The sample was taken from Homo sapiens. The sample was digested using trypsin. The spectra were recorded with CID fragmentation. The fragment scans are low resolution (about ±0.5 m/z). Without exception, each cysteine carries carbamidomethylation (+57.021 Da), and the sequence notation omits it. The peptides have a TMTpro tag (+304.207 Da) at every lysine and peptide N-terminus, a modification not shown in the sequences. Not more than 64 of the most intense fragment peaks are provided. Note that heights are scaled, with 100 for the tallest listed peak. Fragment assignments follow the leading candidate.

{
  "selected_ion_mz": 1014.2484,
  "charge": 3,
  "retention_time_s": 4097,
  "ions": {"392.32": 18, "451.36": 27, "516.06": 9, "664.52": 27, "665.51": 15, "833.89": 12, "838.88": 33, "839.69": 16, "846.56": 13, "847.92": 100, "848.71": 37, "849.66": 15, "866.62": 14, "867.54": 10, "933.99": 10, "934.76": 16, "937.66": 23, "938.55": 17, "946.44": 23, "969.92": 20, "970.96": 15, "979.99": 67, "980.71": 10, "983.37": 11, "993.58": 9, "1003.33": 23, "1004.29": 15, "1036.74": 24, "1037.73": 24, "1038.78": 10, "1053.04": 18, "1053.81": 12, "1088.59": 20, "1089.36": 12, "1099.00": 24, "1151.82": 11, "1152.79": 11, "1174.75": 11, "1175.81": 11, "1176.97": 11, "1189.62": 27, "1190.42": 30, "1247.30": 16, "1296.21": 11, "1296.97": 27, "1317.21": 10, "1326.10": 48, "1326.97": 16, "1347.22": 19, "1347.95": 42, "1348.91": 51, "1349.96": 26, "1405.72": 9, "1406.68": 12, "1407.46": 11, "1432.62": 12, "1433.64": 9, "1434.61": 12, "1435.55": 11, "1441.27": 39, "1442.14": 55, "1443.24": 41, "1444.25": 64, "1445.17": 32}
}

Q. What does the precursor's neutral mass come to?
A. A neutral mass of 3039.723 Da follows from (m/z − 1.00728) × 3.

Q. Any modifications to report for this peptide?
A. No, none to report.

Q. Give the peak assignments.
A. 451.36 [y1+ +K], 664.52 [y3+ +NV], 866.62 [y5+ +SD], 937.66 [y6+ +A], 1036.74 [y7+ +V], 1151.82 [y8+ +D], 1347.95 [y10+ +PV], 969.92 [y13++ +ASK], 392.32 [b1+ +S], 846.56 [b6+], 1174.75 [b10+], 847.92 [b12++ +SK], 1003.33 [b15++ +PVD], 1053.04 [b16++ +V], 838.88 [b12-H2O++], 665.51 [y3+ M+1], 867.54 [y5+ M+1], 938.55 [y6+ M+1]

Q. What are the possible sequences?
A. SPSNGVGSLASKPVDVASDNVK
P(correct): 0.99

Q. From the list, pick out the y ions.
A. y1, y3, y5, y6, y7, y8, y10 and y13.

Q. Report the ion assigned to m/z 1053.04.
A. The peak at m/z 1053.04 is assigned to b16++, which represents the first 16 residues (SPSNGVGSLASKPVDV), charge 2+.

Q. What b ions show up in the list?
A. b1, b6, b10, b12, b15 and b16.

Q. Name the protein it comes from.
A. Trimeric intracellular cation channel type B (TMEM38B, Q9NVV0), residues 262 to 283.